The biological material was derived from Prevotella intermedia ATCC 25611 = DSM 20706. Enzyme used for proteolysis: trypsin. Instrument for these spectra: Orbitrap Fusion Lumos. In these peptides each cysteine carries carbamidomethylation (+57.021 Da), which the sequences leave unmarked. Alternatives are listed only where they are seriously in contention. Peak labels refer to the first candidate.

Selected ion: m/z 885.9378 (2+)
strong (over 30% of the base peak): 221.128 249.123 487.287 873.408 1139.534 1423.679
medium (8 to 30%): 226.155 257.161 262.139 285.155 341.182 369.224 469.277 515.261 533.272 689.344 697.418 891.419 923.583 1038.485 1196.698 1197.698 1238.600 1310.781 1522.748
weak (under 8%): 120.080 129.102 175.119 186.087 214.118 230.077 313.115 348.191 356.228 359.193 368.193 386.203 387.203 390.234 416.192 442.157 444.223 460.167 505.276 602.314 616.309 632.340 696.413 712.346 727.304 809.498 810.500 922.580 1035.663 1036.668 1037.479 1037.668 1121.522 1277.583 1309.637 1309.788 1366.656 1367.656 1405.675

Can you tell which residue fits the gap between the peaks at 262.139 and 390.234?
That is a gap of 128.095, so it matches lysine (K) (residue mass 128.095).

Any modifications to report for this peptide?
Yes, the peptide is modified: oxidation on W10.

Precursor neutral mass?
Applying (m/z − 1.00728) × 2 yields 1769.861 Da.

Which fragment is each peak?
262.139 [y2 +DK]; 390.234 [y3 +K]; 487.287 [y4 +P]; 602.314 [y5 +D]; 689.344 [y6 +S]; 891.419 [y7 +W[Oxidation]]; 1038.485 [y8 +F]; 1139.534 [y9 +T]; 1238.600 [y10 +V]; 1309.637 [y11 +A]; 1366.656 [y12 +G]; 1423.679 [y13 +G]; 712.346 [y13++]; 1522.748 [y14 +V]; 249.123 [b2 +TF]; 348.191 [b3 +V]; 533.272 [b6 +GGA]; 632.340 [b7 +V]; 129.102 [y1-H2O]; 469.277 [y4-H2O]; 873.408 [y7-H2O]; 1121.522 [y9-H2O]; 1405.675 [y13-H2O]; 387.203 [b4-H2O]; 444.223 [b5-H2O]; 515.261 [b6-H2O]; 221.128 [a2]; 505.276 [a6]; 186.087 [int GGA]; 214.118 [int VGG]; 226.155 [int PK]; 285.155 [int VGGA]; 341.182 [int DPK]; 120.080 [F immonium]; 1367.656 [y12 isotope]

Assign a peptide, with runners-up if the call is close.
TFVGGAVTFW[Oxidation]SDPKDK, probability 0.90

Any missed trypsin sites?
After K14; 1 in total.